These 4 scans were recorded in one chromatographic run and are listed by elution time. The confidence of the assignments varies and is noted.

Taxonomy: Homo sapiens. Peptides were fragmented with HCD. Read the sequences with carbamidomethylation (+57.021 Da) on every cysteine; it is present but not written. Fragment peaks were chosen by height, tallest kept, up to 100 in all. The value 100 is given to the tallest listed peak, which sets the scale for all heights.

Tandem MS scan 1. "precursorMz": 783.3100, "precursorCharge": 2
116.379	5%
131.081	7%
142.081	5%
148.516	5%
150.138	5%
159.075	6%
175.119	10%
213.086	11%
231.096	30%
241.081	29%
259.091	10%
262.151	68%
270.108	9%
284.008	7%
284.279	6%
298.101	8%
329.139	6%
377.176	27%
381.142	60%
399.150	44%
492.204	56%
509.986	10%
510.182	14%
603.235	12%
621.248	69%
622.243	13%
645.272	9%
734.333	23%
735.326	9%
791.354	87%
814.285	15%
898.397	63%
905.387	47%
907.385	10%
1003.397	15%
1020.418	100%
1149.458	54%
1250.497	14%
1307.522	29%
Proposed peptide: EEGTEDNGLEDDSR (prob. 0.99)
Marked peaks: 131.081: GT-28 internal, 159.075: GT internal, 175.119: y1, 231.096: a2, 241.081: b2-18, 259.091: b2, 262.151: y2, 298.101: b3-18, 377.176: y3, 399.150: b4-18, 492.204: y4, 603.235: y5-18, 621.248: y5, 645.272: y12-18^2, 734.333: y6, 791.354: y7, 814.285: b8-18, 905.387: y8, 1003.397: y9-17, 1020.418: y9, 1149.458: y10, 1250.497: y11, 1307.522: y12

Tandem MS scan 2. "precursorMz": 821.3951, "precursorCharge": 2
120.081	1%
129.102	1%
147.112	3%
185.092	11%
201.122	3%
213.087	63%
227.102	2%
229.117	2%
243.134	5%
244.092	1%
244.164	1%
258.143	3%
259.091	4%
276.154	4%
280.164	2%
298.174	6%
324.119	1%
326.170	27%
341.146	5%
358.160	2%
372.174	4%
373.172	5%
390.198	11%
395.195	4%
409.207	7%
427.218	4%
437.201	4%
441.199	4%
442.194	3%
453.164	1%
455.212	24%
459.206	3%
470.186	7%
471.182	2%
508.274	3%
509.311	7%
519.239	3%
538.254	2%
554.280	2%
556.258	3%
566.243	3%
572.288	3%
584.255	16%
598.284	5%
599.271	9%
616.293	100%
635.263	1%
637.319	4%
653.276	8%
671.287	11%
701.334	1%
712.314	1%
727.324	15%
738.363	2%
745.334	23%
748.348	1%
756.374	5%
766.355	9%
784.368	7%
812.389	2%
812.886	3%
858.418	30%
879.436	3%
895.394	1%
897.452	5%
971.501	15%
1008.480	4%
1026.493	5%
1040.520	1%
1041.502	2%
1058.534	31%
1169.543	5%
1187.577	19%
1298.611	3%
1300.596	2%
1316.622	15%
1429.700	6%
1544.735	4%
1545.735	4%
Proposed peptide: PDIEESLLEPENEK (prob. 0.99)
Marked peaks: 129.102: y1-18, 147.112: y1, 185.092: a2, 201.122: SL internal, 213.087: b2, 227.102: EP internal, 229.117: DI internal, 243.134: IE internal, 244.092: EN internal, 258.143: y2-18, 259.091: EE internal, 276.154: y2, 298.174: a3, 326.170: b3, 341.146: PEN internal, 358.160: DIE internal, 372.174: IEE internal, 373.172: y3-17, 390.198: y3, 427.218: a4, 437.201: b4-18, 455.212: b4, 459.206: IEES internal, 470.186: EPEN internal, 519.239: y4, 556.258: a5, 566.243: b5-18, 584.255: b5, 598.284: y5-18, 599.271: y5-17, 616.293: y5, 653.276: b6-18, 671.287: b6, 727.324: y6-18, 745.334: y6, 756.374: a7, 766.355: b7-18, 784.368: b7, 812.389: precursor-18^2, 812.886: precursor-17^2, 858.418: y7, 879.436: b8-18, 897.452: b8, 971.501: y8, 1008.480: b9-18, 1026.493: b9, 1040.520: y9-18, 1041.502: y9-17, 1058.534: y9, 1187.577: y10, 1298.611: y11-18, 1316.622: y11, 1429.700: y12, 1544.735: y13, 1545.735: y13 13C

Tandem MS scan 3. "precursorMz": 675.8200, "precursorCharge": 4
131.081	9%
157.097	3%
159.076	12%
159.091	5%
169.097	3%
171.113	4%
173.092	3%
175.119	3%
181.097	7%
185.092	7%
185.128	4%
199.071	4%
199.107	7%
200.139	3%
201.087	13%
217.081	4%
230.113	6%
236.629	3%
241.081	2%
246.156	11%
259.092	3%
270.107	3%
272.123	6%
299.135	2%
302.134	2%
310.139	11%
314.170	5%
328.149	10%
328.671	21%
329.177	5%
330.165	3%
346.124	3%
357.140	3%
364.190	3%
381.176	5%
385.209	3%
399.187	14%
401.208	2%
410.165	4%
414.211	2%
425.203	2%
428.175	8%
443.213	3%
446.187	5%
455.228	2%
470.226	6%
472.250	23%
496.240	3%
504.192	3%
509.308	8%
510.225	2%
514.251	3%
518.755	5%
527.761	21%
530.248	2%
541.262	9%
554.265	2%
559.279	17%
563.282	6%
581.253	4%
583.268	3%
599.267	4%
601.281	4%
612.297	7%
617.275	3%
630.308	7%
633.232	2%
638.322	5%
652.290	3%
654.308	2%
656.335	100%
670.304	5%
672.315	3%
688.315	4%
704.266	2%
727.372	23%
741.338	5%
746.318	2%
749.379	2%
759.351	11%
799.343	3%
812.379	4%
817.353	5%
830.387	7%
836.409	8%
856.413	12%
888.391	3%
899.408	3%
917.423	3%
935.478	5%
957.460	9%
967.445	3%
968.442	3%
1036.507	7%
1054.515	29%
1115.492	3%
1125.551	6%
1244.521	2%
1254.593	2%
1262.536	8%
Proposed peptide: SAASELAEASSEELAEAPTEAPSPEAR (prob. 0.99)
Marked peaks: 131.081: a2, 157.097: PS-28 internal, 159.076: b2, 169.097: AP internal, 171.113: PT-28 internal, 173.092: AE-28 internal, 175.119: y1, 181.097: PT-18 internal, 185.092: PS internal, 185.128: LA internal, 199.071: SE-18 internal, 199.107: PT internal, 201.087: AE internal, 217.081: SE internal, 230.113: b3, 236.629: y4^2, 241.081: EE-18 internal, 246.156: y2, 259.092: EE internal, 272.123: AEA internal, 299.135: b4-18, 302.134: TEA internal, 310.139: PTE-18 internal, 314.170: ELA internal, 328.149: PTE internal, 328.671: y6^2, 330.165: SEL internal, 346.124: SEE internal, 364.190: y7^2, 385.209: LAEA internal, 399.187: EAPT internal, 428.175: b5-18, 443.213: ELAE internal, 446.187: b5, 455.228: y4-17, 470.226: y9-18^2, 472.250: y4, 496.240: PTEAP internal, 518.755: y10-18^2, 527.761: y10^2, 541.262: b6-18, 563.282: y11^2, 583.268: PTEAPS internal, 612.297: b7-18, 630.308: b7, 638.322: y6-18, 654.308: y13-18^2, 656.335: y6, 727.372: y7, 741.338: b8-18, 759.351: b8, 812.379: b9-18, 830.387: b9, 856.413: y8, 899.408: b10-18, 917.423: b10, 957.460: y9, 1036.507: y10-18, 1054.515: y10, 1115.492: b12-18, 1125.551: y11, 1244.521: b13-18, 1254.593: y12, 1262.536: b13

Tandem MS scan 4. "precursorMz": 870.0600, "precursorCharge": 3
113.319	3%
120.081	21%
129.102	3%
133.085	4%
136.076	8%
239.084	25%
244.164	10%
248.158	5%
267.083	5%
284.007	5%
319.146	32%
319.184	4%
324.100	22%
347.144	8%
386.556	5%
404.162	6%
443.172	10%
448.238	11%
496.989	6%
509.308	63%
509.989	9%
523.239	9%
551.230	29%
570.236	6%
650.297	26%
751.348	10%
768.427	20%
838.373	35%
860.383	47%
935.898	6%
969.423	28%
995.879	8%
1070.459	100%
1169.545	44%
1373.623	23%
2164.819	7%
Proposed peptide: TN(deam)ARSPGARCYGFVTMSTSDEATK (prob. 0.60); TNARSPGAR(cit)CYGFVTMSTSDEATK (prob. 0.20); TNARSPGARCYGFVTMSTSDEATK as its M+1 isotope (prob. 0.05)
Marked peaks (top candidate): 120.081: imm(F), 129.102: y1-18, 136.076: imm(Y), 248.158: y2, 324.100: CY internal, 448.238: y4, 650.297: y6, 751.348: y7, 838.373: y8, 969.423: y9, 1070.459: y10, 1169.545: y11, 1373.623: y13